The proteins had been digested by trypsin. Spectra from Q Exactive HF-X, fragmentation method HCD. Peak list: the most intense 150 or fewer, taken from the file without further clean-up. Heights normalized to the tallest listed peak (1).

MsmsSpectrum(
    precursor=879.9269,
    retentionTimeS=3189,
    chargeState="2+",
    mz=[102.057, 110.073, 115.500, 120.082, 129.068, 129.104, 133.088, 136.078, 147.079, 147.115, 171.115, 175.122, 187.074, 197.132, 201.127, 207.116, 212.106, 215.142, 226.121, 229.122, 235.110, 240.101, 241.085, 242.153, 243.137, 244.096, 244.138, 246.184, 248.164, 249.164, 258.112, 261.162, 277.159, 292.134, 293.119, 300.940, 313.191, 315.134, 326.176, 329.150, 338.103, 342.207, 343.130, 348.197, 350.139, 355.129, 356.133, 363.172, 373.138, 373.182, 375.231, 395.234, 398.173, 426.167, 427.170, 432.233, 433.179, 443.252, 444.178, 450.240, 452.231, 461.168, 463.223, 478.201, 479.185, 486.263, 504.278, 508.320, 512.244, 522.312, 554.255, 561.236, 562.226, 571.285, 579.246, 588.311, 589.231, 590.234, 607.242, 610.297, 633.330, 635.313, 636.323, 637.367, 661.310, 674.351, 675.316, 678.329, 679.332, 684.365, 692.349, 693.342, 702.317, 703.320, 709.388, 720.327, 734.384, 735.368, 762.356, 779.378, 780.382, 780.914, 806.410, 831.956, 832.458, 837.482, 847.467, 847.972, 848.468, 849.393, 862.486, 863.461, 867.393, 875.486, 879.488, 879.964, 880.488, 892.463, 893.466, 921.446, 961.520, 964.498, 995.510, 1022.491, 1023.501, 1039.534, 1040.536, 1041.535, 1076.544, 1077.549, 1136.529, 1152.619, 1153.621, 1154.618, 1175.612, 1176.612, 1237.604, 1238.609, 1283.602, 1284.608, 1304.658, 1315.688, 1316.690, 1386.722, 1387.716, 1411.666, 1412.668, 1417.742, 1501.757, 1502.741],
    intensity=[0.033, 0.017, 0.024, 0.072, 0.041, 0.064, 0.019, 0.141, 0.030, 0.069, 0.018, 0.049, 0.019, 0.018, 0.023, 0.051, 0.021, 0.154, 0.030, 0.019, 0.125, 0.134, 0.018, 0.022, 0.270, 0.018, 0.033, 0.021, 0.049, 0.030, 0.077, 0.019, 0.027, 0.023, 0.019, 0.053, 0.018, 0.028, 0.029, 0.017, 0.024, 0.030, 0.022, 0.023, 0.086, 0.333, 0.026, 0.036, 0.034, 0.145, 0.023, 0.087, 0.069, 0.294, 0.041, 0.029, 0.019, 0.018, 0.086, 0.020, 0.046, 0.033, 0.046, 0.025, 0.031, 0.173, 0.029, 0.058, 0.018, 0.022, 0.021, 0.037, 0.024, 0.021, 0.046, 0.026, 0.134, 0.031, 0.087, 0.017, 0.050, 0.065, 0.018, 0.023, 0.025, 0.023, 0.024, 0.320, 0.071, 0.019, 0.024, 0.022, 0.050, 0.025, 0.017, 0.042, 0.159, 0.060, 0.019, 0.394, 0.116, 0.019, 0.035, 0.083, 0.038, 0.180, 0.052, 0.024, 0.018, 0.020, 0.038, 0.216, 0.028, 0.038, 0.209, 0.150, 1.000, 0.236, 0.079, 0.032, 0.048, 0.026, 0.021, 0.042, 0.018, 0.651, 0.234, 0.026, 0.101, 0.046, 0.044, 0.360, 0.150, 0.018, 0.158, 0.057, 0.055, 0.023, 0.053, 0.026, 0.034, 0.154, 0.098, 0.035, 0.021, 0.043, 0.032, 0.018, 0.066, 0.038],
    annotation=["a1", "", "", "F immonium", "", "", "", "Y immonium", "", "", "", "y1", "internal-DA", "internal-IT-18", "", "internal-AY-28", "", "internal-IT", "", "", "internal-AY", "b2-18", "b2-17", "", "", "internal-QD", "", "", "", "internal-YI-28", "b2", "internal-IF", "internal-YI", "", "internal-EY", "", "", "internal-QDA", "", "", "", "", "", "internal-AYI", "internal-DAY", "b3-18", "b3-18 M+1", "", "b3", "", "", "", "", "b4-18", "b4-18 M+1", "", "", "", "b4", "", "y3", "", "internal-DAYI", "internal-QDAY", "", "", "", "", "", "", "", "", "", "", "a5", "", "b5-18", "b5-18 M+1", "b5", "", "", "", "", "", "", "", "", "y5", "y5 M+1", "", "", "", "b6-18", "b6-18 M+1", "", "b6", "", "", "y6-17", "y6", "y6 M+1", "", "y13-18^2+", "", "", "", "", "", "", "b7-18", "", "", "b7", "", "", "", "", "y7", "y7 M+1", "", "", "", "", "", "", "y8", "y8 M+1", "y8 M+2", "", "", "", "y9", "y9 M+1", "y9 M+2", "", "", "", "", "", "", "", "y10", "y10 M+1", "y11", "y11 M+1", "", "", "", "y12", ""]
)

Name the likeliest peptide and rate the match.
#1 EQDAYIFITPEYNR	90%